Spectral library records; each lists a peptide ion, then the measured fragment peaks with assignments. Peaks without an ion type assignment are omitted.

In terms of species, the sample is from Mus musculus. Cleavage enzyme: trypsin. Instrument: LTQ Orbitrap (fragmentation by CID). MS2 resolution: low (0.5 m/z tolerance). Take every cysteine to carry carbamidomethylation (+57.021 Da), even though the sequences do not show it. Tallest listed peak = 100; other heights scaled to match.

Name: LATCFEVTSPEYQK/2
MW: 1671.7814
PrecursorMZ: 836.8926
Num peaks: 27
438.38 9 y3
664.42 90 y5
665.39 14 y5 isotope
704.44 17 b6-18
745.09 42 y12^2
751.46 100 y6
752.51 23 y6 isotope
803.49 24 b7-18
821.46 36 b7
828.09 55 p-18^2
852.43 78 y7
853.56 14 y7 isotope
904.49 29 b8-18
905.57 10 b8-18 isotope
922.53 30 b8
923.51 13 b8 isotope
951.53 38 y8
952.51 9 y8 isotope
991.54 38 b9-18
992.57 9 b9-18 isotope
1009.52 18 b9
1010.57 9 b9 isotope
1080.64 36 y9
1081.74 16 y9 isotope
1227.65 18 y10
1387.68 11 y11
1526.73 12 b13
Match probability: 0.90

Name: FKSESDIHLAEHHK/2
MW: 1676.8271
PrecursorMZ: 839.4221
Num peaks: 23
532.33 6 y4-18
621.42 11 y5
694.47 19 b6
695.56 6 b6 isotope
701.82 14 y12^2
734.57 13 y6
766.34 38 y13^2 or b13^2
807.60 14 b7
808.73 8 b7 isotope
830.56 100 p-18^2
871.58 19 y7
944.46 7 b8
984.56 23 y8
985.64 7 y8 isotope
1057.54 18 b9
1058.52 9 b9 isotope
1128.65 11 b10
1186.74 9 y10
1257.56 14 b11
1394.73 13 b12
1395.75 6 b12 isotope
1402.63 10 y12
1403.68 7 y12 isotope
Match probability: 0.99

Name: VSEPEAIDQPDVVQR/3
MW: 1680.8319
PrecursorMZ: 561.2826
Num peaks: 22
298.20 10 b3-18
303.30 9 y2
357.39 100 y6^2
402.41 23 y3
478.93 77 y8^2
501.48 24 y4
524.27 9 b5-18
535.47 73 y9^2
542.26 22 b5
571.07 8 y10^2
595.41 14 b6-18
613.35 54 b6
616.45 14 y5
684.10 44 y12^2
713.48 94 y6
714.47 28 y6 isotope
726.43 88 b7
727.45 24 b7 isotope
748.72 10 y13^2
841.47 16 b8 or y7
969.62 38 b9
970.61 12 b9 isotope
Match probability: 0.99